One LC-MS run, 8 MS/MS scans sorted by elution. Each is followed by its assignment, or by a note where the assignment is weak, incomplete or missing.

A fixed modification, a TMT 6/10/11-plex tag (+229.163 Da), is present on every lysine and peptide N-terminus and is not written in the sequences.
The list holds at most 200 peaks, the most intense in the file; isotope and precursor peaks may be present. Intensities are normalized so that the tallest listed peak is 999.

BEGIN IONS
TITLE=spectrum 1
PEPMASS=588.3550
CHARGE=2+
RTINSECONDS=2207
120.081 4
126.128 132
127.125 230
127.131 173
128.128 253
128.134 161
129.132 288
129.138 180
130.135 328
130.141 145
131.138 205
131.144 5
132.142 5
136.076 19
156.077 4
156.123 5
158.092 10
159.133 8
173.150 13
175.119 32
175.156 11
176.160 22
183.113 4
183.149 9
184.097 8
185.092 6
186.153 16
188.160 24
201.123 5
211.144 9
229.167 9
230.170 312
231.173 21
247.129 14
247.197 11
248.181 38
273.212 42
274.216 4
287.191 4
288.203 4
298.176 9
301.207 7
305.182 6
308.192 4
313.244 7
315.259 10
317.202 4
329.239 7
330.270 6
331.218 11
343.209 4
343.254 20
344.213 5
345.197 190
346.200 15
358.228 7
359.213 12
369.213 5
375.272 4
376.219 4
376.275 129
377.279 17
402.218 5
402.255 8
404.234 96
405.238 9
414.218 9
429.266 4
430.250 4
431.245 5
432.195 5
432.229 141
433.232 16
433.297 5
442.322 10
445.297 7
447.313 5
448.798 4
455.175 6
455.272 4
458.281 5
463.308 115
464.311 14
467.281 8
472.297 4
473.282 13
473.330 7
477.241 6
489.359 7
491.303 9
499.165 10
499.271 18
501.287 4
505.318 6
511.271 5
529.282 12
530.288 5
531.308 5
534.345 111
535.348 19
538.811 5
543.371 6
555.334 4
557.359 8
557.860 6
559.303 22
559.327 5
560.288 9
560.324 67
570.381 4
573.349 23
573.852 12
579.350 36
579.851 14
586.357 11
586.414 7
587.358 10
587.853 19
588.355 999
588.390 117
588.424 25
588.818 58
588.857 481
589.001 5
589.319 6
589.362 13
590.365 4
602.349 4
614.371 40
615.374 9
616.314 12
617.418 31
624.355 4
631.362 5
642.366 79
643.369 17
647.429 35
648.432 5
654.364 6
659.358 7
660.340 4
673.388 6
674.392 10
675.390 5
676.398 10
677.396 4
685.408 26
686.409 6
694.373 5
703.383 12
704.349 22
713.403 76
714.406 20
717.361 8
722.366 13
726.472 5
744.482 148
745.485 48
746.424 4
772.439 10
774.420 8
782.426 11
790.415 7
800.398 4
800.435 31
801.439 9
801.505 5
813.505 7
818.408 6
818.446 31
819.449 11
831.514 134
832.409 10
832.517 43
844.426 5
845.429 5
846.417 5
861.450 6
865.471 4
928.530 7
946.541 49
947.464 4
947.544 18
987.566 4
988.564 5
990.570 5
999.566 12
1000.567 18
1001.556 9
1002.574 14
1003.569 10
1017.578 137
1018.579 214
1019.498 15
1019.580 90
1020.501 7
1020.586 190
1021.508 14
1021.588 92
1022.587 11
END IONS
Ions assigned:
376.28 → y1 +K
463.31 → y2 +S
534.35 → y3 +A
647.43 → y4 +L
744.48 → y5 +P
831.51 → y6 +S
345.20 → b1 +D
432.23 → b2 +S
529.28 → b3 +P
642.37 → b4 +L
713.40 → b5 +A
800.44 → b6 +S
445.30 → y2-H2O
726.47 → y5-H2O
813.51 → y6-H2O
414.22 → b2-H2O
511.27 → b3-H2O
624.36 → b4-H2O
782.43 → b6-H2O
317.20 → a1
404.23 → a2
501.29 → a3
614.37 → a4
685.41 → a5
772.44 → a6
579.35 → parent-H2O++
588.36 → parent++
183.15 → int(PL-CO)
185.09 → int(SP)
211.14 → int(PL)
298.18 → int(SPL)
369.21 → int(SPLA)
230.17 → intact tag
126.13 → reporter ion
127.13 → reporter ion
127.13 → reporter ion
128.13 → reporter ion
128.13 → reporter ion
129.13 → reporter ion
129.14 → reporter ion
130.14 → reporter ion
130.14 → reporter ion
131.14 → reporter ion
131.14 → reporter ion
132.14 → reporter ion isotope
231.17 → intact tag isotope
346.20 → b1 isotope
377.28 → y1 isotope
405.24 → a2 isotope
433.23 → b2 isotope
464.31 → y2 isotope
530.29 → b3 isotope
535.35 → y3 isotope
579.85 → parent-H2O++ isotope
615.37 → a4 isotope
643.37 → b4 isotope
648.43 → y4 isotope
686.41 → a5 isotope
714.41 → b5 isotope
745.49 → y5 isotope
801.44 → b6 isotope
832.52 → y6 isotope
Likeliest peptide: DSPLASK
Match confidence: 95%
Calculated monoisotopic mass: 1174.6963 Da
Source protein: Microtubule-associated protein futsch (futsch, Q9W596)

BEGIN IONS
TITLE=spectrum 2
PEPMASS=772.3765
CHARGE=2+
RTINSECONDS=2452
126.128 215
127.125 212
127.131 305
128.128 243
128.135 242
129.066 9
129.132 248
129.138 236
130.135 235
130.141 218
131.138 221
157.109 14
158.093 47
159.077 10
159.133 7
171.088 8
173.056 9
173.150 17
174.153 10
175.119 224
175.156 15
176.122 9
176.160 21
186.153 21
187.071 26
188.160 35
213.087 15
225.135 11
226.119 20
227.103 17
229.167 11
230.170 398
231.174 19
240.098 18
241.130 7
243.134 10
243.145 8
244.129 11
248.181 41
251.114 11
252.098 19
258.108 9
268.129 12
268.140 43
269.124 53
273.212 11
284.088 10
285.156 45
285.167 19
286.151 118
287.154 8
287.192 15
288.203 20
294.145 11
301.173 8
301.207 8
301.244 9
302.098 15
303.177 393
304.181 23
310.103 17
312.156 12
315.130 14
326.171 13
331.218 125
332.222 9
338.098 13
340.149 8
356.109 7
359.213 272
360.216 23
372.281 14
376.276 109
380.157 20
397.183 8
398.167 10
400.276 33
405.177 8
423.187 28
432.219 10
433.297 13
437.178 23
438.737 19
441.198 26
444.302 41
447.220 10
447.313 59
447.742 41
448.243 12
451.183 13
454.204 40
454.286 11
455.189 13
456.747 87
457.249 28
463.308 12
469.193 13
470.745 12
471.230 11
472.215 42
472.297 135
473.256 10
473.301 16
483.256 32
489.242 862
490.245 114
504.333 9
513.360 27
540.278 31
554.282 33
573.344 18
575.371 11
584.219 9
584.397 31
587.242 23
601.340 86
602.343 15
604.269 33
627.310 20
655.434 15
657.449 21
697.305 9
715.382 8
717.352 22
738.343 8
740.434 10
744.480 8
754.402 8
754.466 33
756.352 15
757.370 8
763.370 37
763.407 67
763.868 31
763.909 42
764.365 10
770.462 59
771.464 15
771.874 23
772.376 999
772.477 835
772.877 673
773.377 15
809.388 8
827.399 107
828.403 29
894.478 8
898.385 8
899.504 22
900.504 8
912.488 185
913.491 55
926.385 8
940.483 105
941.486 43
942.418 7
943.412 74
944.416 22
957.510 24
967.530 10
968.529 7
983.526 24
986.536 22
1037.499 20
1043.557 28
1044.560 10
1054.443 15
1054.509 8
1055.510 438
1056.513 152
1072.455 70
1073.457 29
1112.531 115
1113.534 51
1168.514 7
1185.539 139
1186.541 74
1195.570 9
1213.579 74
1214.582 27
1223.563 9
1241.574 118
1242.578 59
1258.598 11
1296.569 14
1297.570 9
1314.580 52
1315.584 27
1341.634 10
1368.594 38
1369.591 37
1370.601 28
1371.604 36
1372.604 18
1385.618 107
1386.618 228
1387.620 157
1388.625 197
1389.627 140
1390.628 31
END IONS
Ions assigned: -
Likeliest peptide: unknown

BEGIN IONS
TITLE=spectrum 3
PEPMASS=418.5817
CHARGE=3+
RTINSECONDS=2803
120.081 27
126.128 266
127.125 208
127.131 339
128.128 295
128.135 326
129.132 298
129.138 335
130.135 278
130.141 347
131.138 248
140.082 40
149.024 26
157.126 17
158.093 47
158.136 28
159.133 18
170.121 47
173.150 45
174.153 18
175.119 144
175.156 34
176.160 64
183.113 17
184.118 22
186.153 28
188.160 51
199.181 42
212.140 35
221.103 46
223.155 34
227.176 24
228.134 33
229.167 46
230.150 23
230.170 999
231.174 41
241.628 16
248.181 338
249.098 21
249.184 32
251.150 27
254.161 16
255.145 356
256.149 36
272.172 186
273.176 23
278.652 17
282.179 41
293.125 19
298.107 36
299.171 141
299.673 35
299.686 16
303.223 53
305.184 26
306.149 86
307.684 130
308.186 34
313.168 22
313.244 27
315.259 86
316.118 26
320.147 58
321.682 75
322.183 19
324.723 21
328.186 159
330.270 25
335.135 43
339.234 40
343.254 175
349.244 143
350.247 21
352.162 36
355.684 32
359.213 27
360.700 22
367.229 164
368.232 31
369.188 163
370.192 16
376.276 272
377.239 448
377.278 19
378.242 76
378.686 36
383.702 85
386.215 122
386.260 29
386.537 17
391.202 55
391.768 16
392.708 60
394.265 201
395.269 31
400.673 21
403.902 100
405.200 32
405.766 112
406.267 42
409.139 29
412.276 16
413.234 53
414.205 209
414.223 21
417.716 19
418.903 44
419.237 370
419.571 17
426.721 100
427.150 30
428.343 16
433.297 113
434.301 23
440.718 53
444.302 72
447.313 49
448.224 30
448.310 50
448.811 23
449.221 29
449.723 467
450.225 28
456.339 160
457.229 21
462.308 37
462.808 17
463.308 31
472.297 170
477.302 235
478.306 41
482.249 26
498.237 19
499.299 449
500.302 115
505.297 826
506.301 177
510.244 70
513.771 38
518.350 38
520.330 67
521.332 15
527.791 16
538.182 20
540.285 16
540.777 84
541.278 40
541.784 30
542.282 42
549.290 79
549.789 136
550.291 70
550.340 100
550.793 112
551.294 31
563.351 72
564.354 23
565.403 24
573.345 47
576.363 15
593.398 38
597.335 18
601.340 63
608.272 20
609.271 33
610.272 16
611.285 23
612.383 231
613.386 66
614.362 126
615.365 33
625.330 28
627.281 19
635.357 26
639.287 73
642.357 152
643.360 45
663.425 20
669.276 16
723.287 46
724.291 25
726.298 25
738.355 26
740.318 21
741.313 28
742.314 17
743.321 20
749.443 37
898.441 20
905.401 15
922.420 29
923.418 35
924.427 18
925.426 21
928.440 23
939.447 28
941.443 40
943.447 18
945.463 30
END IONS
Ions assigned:
175.12 → y1 +R
272.17 → y2 +P
386.22 → y3 +N
499.30 → y4 +L
612.38 → y5 +L
749.44 → y6 +H
377.24 → b1 +F
505.30 → b2 +Q
642.36 → b3 +H
321.68 → b3++
158.09 → y1-NH3
254.16 → y2-H2O
255.15 → y2-NH3
369.19 → y3-NH3
625.33 → b3-NH3
313.17 → b3-NH3++
349.24 → a1
477.30 → a2
614.36 → a3
120.08 → Imm-F
230.17 → intact tag
126.13 → reporter ion
127.13 → reporter ion
127.13 → reporter ion
128.13 → reporter ion
128.14 → reporter ion
129.13 → reporter ion
129.14 → reporter ion
130.14 → reporter ion
130.14 → reporter ion
131.14 → reporter ion
231.17 → intact tag isotope
256.15 → y2-NH3 isotope
273.18 → y2 isotope
322.18 → b3++ isotope
350.25 → a1 isotope
370.19 → y3-NH3 isotope
378.24 → b1 isotope
478.31 → a2 isotope
500.30 → y4 isotope
506.30 → b2 isotope
613.39 → y5 isotope
615.37 → a3 isotope
643.36 → b3 isotope
Likeliest peptide: FQHLLNPR
Match confidence: 98%
Calculated monoisotopic mass: 1252.7243 Da
Source protein: Eye-specific diacylglycerol kinase (rdgA, Q09103)

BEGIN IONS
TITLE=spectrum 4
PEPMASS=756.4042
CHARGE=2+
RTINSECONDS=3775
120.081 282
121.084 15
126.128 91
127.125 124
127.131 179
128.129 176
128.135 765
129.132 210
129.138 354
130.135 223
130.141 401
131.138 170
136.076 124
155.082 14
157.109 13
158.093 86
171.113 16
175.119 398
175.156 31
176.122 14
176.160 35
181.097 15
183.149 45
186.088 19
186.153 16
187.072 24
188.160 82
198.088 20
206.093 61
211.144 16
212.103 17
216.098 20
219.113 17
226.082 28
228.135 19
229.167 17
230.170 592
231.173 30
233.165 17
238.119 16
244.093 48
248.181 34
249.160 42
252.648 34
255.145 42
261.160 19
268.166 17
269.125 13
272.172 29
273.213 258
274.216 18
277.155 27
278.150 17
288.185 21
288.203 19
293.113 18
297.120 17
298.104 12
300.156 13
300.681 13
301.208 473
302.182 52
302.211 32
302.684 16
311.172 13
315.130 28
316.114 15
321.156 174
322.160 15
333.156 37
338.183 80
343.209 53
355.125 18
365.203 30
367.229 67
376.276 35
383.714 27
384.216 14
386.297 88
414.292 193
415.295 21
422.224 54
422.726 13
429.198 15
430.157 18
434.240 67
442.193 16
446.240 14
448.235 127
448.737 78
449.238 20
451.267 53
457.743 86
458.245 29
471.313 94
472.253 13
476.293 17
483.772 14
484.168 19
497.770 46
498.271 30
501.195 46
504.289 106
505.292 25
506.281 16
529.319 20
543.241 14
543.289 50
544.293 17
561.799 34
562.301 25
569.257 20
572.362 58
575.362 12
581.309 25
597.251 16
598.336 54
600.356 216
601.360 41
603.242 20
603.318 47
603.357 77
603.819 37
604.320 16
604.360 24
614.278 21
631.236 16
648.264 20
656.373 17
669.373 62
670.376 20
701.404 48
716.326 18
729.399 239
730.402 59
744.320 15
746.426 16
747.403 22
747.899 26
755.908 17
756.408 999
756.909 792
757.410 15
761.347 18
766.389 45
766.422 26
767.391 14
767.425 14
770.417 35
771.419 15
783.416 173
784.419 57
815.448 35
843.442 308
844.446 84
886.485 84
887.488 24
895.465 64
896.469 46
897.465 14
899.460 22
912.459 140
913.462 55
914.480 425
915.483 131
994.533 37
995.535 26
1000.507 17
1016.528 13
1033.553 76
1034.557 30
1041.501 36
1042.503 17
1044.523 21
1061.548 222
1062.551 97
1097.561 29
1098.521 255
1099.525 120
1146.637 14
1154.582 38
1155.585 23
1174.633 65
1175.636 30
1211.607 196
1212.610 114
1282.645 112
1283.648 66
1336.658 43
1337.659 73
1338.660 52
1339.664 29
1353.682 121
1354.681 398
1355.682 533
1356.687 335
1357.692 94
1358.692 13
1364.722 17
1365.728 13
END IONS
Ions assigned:
376.28 → y1 +K
783.42 → y4 +DYE
912.46 → y5 +E
1041.50 → y6 +E
1098.52 → y7 +G
1211.61 → y8 +I
301.21 → b1 +A
414.29 → b2 +I
471.31 → b3 +G
600.36 → b4 +E
729.40 → b5 +E
766.39 → y4-NH3
273.21 → a1
386.30 → a2
572.36 → a4
701.40 → a5
747.40 → parent-H2O++
756.41 → parent++
298.10 → int(GEE-H2O)
300.16 → int(IGE)
316.11 → int(GEE)
429.20 → int(IGEE)
136.08 → Imm-Y
230.17 → intact tag
126.13 → reporter ion
127.13 → reporter ion
127.13 → reporter ion
128.13 → reporter ion
128.14 → reporter ion
129.13 → reporter ion
129.14 → reporter ion
130.14 → reporter ion
130.14 → reporter ion
131.14 → reporter ion
231.17 → intact tag isotope
274.22 → a1 isotope
302.21 → b1 isotope
415.30 → b2 isotope
601.36 → b4 isotope
730.40 → b5 isotope
747.90 → parent-H2O++ isotope
756.91 → parent++ isotope
757.41 → parent++ 2nd isotope
767.39 → y4-NH3 isotope
784.42 → y4 isotope
913.46 → y5 isotope
1042.50 → y6 isotope
1099.53 → y7 isotope
1212.61 → y8 isotope
Likeliest peptide: AIGEEDYEK
Match confidence: 80%

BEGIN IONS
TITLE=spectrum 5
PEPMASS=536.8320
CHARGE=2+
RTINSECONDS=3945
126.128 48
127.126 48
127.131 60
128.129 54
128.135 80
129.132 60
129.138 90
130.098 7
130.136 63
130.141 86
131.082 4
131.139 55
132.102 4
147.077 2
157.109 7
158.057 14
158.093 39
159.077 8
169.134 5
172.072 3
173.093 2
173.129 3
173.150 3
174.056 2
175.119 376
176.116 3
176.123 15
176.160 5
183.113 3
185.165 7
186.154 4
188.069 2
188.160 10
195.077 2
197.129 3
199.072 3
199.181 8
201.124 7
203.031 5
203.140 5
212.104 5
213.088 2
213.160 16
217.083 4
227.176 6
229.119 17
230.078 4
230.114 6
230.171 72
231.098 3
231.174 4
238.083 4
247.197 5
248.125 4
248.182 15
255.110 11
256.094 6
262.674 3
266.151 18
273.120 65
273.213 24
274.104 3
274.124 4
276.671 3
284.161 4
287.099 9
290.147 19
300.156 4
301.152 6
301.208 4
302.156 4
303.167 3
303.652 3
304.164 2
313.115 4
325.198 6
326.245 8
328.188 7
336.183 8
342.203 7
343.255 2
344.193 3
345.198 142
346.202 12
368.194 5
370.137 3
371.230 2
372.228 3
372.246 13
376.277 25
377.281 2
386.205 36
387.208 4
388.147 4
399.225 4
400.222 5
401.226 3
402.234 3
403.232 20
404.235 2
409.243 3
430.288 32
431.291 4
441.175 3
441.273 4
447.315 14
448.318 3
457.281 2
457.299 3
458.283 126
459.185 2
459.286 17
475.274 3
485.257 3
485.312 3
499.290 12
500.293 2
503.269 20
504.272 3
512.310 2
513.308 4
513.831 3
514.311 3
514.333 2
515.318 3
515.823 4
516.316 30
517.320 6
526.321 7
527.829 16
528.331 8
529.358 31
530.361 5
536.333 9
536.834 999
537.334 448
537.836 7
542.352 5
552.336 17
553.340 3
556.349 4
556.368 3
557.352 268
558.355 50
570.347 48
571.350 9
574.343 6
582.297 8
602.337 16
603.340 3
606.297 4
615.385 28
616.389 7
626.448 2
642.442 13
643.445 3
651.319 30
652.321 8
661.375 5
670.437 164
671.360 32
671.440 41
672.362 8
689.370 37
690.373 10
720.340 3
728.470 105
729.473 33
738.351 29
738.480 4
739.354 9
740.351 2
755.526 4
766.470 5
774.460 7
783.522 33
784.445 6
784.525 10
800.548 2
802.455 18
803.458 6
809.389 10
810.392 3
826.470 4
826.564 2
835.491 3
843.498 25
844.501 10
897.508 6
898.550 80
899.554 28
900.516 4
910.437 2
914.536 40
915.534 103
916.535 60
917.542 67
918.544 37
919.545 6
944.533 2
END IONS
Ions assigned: -
Likeliest peptide: unassigned

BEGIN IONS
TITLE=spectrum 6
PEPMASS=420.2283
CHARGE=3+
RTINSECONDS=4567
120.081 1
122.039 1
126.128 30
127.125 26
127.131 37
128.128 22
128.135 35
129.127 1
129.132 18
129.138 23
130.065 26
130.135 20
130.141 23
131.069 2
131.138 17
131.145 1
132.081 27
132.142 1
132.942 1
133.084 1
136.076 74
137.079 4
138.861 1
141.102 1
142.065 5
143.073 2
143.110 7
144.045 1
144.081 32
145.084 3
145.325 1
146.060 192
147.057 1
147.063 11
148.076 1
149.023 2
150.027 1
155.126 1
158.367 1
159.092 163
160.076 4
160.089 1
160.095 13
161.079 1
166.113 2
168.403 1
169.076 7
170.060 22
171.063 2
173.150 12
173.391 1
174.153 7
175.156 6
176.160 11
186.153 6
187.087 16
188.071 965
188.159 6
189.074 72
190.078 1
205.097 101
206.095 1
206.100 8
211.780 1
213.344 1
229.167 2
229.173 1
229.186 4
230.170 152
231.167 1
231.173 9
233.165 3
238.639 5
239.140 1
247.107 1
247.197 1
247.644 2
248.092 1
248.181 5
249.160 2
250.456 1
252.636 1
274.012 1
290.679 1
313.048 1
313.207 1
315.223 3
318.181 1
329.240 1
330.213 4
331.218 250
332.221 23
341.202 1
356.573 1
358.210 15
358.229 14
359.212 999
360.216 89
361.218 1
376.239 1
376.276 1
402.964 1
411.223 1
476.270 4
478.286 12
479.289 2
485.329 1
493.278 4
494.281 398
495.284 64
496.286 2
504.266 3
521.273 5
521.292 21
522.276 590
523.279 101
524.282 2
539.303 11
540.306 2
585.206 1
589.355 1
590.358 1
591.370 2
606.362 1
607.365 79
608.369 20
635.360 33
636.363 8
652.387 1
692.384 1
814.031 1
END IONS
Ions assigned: -
Likeliest peptide: no peptide assigned

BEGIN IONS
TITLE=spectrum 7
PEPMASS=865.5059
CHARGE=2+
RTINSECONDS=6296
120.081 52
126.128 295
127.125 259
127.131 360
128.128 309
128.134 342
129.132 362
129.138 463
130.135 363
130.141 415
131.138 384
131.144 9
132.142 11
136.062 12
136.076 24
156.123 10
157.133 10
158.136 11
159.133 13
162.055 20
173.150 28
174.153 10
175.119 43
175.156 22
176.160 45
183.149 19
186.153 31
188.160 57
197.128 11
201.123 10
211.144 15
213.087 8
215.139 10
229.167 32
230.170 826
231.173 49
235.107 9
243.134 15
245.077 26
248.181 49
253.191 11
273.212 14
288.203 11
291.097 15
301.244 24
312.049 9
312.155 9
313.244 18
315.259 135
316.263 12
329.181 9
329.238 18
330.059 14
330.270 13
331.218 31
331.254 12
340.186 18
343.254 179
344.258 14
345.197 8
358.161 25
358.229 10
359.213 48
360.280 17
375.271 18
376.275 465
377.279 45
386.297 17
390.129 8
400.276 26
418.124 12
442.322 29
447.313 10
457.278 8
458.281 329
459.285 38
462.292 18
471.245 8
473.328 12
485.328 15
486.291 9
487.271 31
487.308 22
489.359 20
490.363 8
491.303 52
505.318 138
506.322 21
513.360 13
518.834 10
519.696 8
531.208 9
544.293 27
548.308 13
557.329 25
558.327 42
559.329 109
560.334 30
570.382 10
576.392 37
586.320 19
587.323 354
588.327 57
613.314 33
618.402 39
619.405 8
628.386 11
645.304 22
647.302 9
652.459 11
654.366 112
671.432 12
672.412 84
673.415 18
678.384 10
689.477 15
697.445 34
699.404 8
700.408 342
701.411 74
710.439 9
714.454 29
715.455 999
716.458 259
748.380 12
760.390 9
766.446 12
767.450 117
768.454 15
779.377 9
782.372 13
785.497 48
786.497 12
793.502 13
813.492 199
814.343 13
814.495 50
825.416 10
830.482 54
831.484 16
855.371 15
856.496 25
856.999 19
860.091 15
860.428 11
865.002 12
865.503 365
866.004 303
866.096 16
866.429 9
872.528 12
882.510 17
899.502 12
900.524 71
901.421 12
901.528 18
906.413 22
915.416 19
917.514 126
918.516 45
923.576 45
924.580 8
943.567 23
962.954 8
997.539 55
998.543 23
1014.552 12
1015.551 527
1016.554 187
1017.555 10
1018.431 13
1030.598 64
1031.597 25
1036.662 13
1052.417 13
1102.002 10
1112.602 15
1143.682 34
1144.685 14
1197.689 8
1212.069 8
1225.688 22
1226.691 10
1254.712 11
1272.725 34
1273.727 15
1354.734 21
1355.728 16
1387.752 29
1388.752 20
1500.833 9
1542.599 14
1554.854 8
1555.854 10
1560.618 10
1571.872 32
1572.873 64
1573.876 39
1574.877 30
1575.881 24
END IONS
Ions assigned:
376.28 → y1 +K
505.32 → y2 +E
618.40 → y3 +L
715.46 → y4 +P
1030.60 → y7 +VES
1387.75 → y10 +IDE
343.25 → b1 +I
700.41 → b4 +IDE
1015.55 → b7 +VES
1112.60 → b8 +P
1225.69 → b9 +L
1354.73 → b10 +E
487.31 → y2-H2O
697.45 → y4-H2O
997.54 → b7-H2O
315.26 → a1
672.41 → a4
1197.69 → a9
856.50 → parent-H2O++
865.50 → parent++
183.15 → int(PL-CO)
211.14 → int(PL)
215.14 → int(LE-CO)
243.13 → int(LE)
245.08 → int(DE)
340.19 → int(PLE)
358.16 → int(IDE)
230.17 → intact tag
126.13 → reporter ion
127.13 → reporter ion
127.13 → reporter ion
128.13 → reporter ion
128.13 → reporter ion
129.13 → reporter ion
129.14 → reporter ion
130.14 → reporter ion
130.14 → reporter ion
131.14 → reporter ion
131.14 → reporter ion
132.14 → reporter ion isotope
231.17 → intact tag isotope
316.26 → a1 isotope
344.26 → b1 isotope
377.28 → y1 isotope
506.32 → y2 isotope
619.41 → y3 isotope
673.42 → a4 isotope
701.41 → b4 isotope
716.46 → y4 isotope
857.00 → parent-H2O++ isotope
866.00 → parent++ isotope
998.54 → b7-H2O isotope
1016.55 → b7 isotope
1017.56 → b7 2nd isotope
1031.60 → y7 isotope
1226.69 → b9 isotope
1355.73 → b10 isotope
1388.75 → y10 isotope
Likeliest peptide: IIDEVESPLEK
Match confidence: 45%
Other candidates: IDIEVESPLEK (20%)

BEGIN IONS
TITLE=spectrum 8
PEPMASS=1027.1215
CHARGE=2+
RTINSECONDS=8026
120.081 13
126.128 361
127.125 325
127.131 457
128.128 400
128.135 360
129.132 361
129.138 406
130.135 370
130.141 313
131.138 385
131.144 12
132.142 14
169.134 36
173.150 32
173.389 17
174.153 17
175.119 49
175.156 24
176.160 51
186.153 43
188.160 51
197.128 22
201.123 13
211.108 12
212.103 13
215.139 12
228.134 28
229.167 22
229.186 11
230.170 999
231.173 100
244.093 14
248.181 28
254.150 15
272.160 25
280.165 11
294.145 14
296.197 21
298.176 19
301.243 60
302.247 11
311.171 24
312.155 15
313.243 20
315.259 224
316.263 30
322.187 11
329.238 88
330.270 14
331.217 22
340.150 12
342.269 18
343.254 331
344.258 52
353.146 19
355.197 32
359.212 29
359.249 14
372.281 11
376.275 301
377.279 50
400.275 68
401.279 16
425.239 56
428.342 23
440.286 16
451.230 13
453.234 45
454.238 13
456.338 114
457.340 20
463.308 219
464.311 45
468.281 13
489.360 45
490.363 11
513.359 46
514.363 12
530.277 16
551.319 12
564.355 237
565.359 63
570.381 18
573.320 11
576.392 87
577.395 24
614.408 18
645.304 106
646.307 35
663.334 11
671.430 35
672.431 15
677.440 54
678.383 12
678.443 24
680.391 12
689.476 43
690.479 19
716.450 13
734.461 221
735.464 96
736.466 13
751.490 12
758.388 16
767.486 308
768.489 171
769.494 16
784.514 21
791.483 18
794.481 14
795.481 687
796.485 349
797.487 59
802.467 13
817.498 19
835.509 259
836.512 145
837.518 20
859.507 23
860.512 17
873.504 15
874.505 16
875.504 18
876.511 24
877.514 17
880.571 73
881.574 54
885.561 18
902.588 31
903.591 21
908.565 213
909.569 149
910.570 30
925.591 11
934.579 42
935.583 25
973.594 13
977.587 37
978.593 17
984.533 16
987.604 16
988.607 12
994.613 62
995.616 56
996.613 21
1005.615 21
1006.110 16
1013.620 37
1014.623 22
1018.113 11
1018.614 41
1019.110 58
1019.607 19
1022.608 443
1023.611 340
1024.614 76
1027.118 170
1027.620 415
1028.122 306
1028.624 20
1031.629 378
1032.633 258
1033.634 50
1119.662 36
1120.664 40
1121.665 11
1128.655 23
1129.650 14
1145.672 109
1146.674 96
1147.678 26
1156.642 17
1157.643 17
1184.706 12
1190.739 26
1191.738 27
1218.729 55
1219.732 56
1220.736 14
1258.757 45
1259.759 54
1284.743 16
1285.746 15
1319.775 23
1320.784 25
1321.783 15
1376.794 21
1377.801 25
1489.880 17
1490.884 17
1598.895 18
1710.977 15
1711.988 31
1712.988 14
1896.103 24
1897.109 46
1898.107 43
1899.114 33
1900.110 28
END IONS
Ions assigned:
376.28 → y1 +K
463.31 → y2 +S
576.39 → y3 +L
689.48 → y4 +L
902.59 → y6 +GR
1145.67 → y8 +QD
1258.76 → y9 +I
1710.98 → y13
343.25 → b1 +L
456.34 → b2 +L
795.48 → b5 +AHM
908.57 → b6 +I
359.25 → y1-NH3
885.56 → y6-NH3
1128.66 → y8-NH3
315.26 → a1
428.34 → a2
1018.11 → parent-H2O++
1018.61 → parent-NH3++
1027.12 → parent++
322.19 → int(LAH)
230.17 → intact tag
126.13 → reporter ion
127.13 → reporter ion
127.13 → reporter ion
128.13 → reporter ion
128.14 → reporter ion
129.13 → reporter ion
129.14 → reporter ion
130.14 → reporter ion
130.14 → reporter ion
131.14 → reporter ion
131.14 → reporter ion
132.14 → reporter ion isotope
231.17 → intact tag isotope
316.26 → a1 isotope
344.26 → b1 isotope
377.28 → y1 isotope
457.34 → b2 isotope
464.31 → y2 isotope
577.40 → y3 isotope
690.48 → y4 isotope
796.49 → b5 isotope
797.49 → b5 2nd isotope
903.59 → y6 isotope
909.57 → b6 isotope
910.57 → b6 2nd isotope
1019.11 → parent-NH3++ isotope
1019.61 → parent-NH3++ 2nd isotope
1129.65 → y8-NH3 isotope
1146.67 → y8 isotope
1147.68 → y8 2nd isotope
1259.76 → y9 isotope
Likeliest peptide: LLAHMIQDGRLLSK
Match confidence: 65%
Other candidates: LLAHMQIDGRLLSK (10%)

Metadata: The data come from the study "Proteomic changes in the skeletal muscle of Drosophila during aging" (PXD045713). Source species: Drosophila melanogaster. Conditions of this sample: run type: fraction series; strain: w1118; material: thorax (skeletal muscle), male; mixed conditions: age 1 week and 8 weeks; fraction: 15. Proteins were proteolysed with trypsin. MS2 spectra: HCD, acquired on Orbitrap Fusion.